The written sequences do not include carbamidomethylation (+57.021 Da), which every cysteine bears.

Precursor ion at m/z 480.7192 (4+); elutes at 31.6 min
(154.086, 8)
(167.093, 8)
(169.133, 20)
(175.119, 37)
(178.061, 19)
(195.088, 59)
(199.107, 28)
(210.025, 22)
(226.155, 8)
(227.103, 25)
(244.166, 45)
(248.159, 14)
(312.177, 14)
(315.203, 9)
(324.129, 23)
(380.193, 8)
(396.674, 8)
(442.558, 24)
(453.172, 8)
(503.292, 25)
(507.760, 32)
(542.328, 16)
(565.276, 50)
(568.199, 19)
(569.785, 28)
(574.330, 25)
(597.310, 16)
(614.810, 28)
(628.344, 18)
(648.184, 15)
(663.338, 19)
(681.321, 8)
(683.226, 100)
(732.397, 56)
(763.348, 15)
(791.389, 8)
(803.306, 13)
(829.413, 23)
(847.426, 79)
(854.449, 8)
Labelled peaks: 248.159 -> y(2) +KT | 628.344 -> y(6) | 569.785 -> y(10)++ | 380.193 -> y(10)+++ | 195.088 -> b(2) +GH | 324.129 -> b(3) +E | 453.172 -> b(4) +E | 568.199 -> b(5) +D | 683.226 -> b(6) +D | 167.093 -> a(2)
Top candidate: GHEEDDVPEFHSHGVKT, probability 0.99
Formula: C82H118N24O30
Error: +1.6 ppm
Protein: Fibrinogen alpha chain (LOC106578169, A0A1S3N9Y0)
Location: 468-484
Species: Salmo salar
Stretches of unproven order: G1-H2, P8-H11, S12-V15, K16-T17

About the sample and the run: Species: Salmo salar. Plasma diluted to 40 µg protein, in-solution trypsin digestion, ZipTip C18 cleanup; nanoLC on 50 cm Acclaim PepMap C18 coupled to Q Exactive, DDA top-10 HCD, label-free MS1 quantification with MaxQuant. Sample conditions: material: blood plasma. The protease used was trypsin. Instrument: Q Exactive.